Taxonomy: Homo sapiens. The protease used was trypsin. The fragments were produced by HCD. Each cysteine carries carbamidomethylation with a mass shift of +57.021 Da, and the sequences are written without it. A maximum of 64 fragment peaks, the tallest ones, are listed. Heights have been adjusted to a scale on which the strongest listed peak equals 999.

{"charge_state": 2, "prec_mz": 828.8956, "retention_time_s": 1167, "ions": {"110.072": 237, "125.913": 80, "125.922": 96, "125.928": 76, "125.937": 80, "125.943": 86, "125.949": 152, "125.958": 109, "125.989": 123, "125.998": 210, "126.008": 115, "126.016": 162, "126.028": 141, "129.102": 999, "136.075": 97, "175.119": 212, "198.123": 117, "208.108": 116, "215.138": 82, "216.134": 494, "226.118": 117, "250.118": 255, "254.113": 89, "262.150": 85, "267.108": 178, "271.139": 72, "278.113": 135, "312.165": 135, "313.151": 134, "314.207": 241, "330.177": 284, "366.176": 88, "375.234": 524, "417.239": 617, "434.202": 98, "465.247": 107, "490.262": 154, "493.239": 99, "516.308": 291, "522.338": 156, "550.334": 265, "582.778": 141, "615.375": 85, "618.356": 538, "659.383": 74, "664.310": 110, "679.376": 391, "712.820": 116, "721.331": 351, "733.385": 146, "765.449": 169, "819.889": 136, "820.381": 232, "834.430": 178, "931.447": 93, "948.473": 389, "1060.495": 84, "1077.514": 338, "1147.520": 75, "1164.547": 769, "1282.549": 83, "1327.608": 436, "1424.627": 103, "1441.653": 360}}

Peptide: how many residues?
Residue count: 14.

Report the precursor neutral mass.
That works out to 1655.777 Da: (m/z − 1.00728) × 2.

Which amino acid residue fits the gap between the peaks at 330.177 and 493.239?
The residue mass of tyrosine (Y) is 163.063, which matches the gap of 163.062.

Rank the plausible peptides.
SKNYSENTDKDLSR - very strong, 99%

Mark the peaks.
immonium Y 136.075
y1 175.119
b2-H2O 198.123
b2 216.134
internal-NY-CO 250.118
y2 262.150
internal-NY 278.113
b3-H2O 312.165
b3-NH3 313.151
b3 330.177
y3 375.234
a4 465.247
y4 490.262
b4 493.239
y10^2+ 582.778
y5 618.356
y11^2+ 664.310
y12-NH3^2+ 712.820
y12^2+ 721.331
y6 733.385
precursor-H2O^2+ 819.889
precursor-NH3^2+ 820.381
y7 834.430
y8-NH3 931.447
y8 948.473
y9-NH3 1060.495
y9 1077.514
y10-NH3 1147.520
y10 1164.547
b11 1282.549
y11 1327.608
y12-NH3 1424.627
y12 1441.653

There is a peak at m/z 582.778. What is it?
You are looking at y10^2+ at m/z 582.778, which corresponds to the last 10 residues (SENTDKDLSR), charge 2+.

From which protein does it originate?
PHD finger protein 20 (PHF20, Q9BVI0), residues 312 to 325.

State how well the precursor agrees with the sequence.
A theoretical m/z of 828.8948 puts the error at +0.9 ppm.